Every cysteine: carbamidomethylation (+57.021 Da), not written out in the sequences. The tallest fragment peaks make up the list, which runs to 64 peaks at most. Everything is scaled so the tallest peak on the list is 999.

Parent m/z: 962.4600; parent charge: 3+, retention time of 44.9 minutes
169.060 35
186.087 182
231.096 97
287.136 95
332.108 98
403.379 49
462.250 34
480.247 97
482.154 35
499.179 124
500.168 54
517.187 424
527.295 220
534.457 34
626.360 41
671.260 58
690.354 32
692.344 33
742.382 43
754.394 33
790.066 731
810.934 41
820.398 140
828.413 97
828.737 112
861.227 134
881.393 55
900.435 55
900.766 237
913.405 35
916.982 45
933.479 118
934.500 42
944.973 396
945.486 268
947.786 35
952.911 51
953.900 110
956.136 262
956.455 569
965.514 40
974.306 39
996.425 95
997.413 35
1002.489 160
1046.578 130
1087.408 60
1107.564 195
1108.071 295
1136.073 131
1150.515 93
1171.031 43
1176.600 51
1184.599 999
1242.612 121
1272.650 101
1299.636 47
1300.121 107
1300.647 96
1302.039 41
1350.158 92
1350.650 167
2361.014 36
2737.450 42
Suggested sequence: GQTDDPGPLDGPDLQASHSELQVPTPGR via the M+1 peak
Estimated probability: 0.90
PTMs: none | Molecular formula: C121H190N36O46 | Monoisotopic mass: 2883.3635 Da | Intensity explained: 62% | Source protein: Protein VAC14 homolog (VAC14, Q08AM6) | Protein's organism: Homo sapiens | Neutral mass: 2884.358 Da (M+1 peak) | Order not fixed by the main ion series: G1-Q2, P8-L9, G11-P12, D13-Q22, P24-R28
Explained peaks:
169.06	b2-NH3+
186.09	b2+
287.14	b3+
332.11	int. TDD
480.25	int. PGPLD
499.18	b5-H2O+
500.17	b5-NH3+
517.19	b5+
527.30	y5+
626.36	y6+
671.26	b7+
881.39	b9+
900.44	y26+++
900.77	y26+++ M+1
944.97	y18++
956.14	p-H2O+++
956.46	p-NH3+++
996.43	b10+
1002.49	y19++
1107.56	y21++
1108.07	y21++ M+1
1136.07	y22++
1150.52	b12+
1171.03	b23-NH3++
1184.60	y23++
1299.64	y25++
1350.16	y26++
1350.65	y26++ M+1

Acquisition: Sample species: Homo sapiens. The data were collected using HCD fragmentation.